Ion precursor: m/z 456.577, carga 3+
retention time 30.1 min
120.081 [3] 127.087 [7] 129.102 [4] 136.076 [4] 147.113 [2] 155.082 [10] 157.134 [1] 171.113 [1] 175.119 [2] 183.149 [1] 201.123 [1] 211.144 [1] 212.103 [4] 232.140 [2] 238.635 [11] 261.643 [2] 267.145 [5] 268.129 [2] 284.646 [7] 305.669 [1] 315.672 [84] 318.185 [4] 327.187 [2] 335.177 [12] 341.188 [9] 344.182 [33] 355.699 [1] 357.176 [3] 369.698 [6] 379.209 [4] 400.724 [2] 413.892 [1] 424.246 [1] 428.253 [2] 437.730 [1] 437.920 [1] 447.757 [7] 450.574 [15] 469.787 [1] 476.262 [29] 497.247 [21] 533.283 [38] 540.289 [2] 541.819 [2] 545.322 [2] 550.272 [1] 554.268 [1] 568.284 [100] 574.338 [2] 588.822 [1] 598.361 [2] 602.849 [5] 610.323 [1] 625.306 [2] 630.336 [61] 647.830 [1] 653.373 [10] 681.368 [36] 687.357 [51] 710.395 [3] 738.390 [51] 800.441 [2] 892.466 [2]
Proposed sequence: RAGPDALGPGPFGR - 0.99
PTMs: none
Chemical formula: C60H94N20O17
Intensity explained: 89%
Bond coverage: 9 of 13
Measured neutral mass: 1366.709 Da
Order not shown by the fragments: R1-D5
Ion assignments: 568.284 -> b6, 315.672 -> y6(2+), 630.336 -> y6, 738.390 -> b8, 687.357 -> y7, 533.283 -> y5, 681.368 -> b7, 344.182 -> y7(2+), 476.262 -> y4, 497.247 -> b5, 450.574 -> prec-H2O(3+), 238.635 -> y4(2+), 653.373 -> a7, 155.082 -> int. GP, 341.188 -> b7(2+), 284.646 -> b6(2+), 127.087 -> int. GP-CO, 369.698 -> b8(2+), 267.145 -> y5(2+), 379.209 -> y3, 212.103 -> int. GPG, 710.395 -> a8, 120.081 -> F immonium, 357.176 -> int. DALG, 540.289 -> a6, 892.466 -> b10, 175.119 -> y1, 232.140 -> y2, 400.724 -> y8(2+), 800.441 -> y8, 171.113 -> int. LG, 437.730 -> b10-H2O(2+), 550.272 -> b6-H2O

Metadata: Experimental condition: run type: standard. Precursor fragmentation: HCD. Sample: chemically synthesised peptides.